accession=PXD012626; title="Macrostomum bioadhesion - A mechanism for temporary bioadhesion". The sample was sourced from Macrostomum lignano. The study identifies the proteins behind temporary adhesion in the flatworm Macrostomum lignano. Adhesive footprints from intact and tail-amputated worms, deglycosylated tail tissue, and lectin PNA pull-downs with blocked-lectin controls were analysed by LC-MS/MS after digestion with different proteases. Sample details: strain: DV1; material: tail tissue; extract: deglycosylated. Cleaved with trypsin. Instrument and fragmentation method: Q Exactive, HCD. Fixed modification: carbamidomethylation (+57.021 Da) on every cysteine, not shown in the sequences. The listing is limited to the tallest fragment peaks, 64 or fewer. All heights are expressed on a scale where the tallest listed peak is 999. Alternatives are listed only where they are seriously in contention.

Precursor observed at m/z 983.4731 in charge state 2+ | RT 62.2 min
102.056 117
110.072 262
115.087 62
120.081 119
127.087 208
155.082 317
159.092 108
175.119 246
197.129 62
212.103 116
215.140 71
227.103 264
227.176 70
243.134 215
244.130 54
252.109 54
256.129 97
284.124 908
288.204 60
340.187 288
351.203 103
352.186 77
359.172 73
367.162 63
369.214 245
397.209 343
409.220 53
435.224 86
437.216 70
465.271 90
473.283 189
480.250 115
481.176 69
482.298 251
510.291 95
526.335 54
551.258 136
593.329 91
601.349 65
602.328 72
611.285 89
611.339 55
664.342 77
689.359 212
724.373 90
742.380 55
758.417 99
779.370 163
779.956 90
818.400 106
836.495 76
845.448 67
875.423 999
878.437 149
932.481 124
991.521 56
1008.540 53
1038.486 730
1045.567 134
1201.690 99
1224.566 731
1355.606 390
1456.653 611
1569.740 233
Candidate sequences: {"GPELLTMW[Oxidation]FGESEANIR": 0.99}
Modified residues: oxidation on W8; Elemental formula: C87H132N22O28S; Calculated monoisotopic mass: 1964.9302 Da; Error: +0.7 ppm; Intensity explained: 69%; Bonds covered: 13 of 16; Order taken from the database: G1-P2, W8-F9, A14-N15
Labelled peaks: 102.056 immonium E | 120.081 immonium F | 127.087 a2 | 155.082 b2 | 159.092 immonium W | 175.119 y1 | 197.129 int. LT-18 | 215.140 int. LT | 227.103 int. PE | 227.176 int. LL | 243.134 int. EL | 256.129 a3 | 284.124 b3 | 288.204 y2 | 340.187 int. PEL | 369.214 a4 | 397.209 b4 | 473.283 y4 | 482.298 a5 | 510.291 b5 | 593.329 b6-18 | 602.328 y5 | 611.339 b6 | 689.359 y6 | 724.373 b7-18 | 742.380 b7 | 818.400 y7 | 875.423 y8 | 1224.566 y10 | 1355.606 y11 | 1456.653 y12 | 1569.740 y13